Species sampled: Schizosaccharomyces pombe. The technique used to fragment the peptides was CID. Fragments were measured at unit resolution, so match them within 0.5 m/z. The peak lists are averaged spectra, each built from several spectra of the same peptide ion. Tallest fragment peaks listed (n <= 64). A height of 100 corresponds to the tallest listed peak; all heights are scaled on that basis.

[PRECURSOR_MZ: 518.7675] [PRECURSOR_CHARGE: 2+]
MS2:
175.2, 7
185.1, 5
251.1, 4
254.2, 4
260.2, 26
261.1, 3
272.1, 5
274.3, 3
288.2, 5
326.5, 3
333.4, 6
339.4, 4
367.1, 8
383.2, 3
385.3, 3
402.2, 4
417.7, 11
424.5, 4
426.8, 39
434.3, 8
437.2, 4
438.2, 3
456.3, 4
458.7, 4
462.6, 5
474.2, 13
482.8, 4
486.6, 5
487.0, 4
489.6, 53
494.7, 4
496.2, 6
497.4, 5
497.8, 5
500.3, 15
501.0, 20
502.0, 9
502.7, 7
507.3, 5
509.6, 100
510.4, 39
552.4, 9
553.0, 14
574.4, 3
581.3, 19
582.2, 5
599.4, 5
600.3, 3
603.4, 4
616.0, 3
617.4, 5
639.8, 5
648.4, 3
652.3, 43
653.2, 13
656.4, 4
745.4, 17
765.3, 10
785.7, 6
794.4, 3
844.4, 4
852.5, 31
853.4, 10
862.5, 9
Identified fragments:
| m/z | ion |
|---|---|
| 175.2 | y1 +R |
| 274.3 | y2 +V |
| 434.3 | y3 +C(+57.02) |
| 581.3 | y4 +M(+15.99) |
| 652.3 | y5 +A |
| 765.3 | y6 +L |
| 852.5 | y7 +S |
| 426.8 | y7²⁺ |
| 185.1 | b2 +LA |
| 385.3 | b4 +SL |
| 456.3 | b5 +A |
| 603.4 | b6 +M(+15.99) |
| 862.5 | b8 +C(+57.02)V |
| 254.2 | b3-H2O |
| 745.4 | b7-H2O |
| 844.4 | b8-H2O |
| 509.6 | prec-H2O²⁺ |
| 582.2 | y4 M+1 |
| 653.2 | y5 M+1 |
| 853.4 | y7 M+1 |
Ranking:
1. LASLAM(+15.99)C(+57.02)VR	0.99
Modified residues: oxidation on M6 and carbamidomethylation on C7; Explained intensity: 49%; Bond coverage: 7 of 8; Stretches of unproven order: L1-A2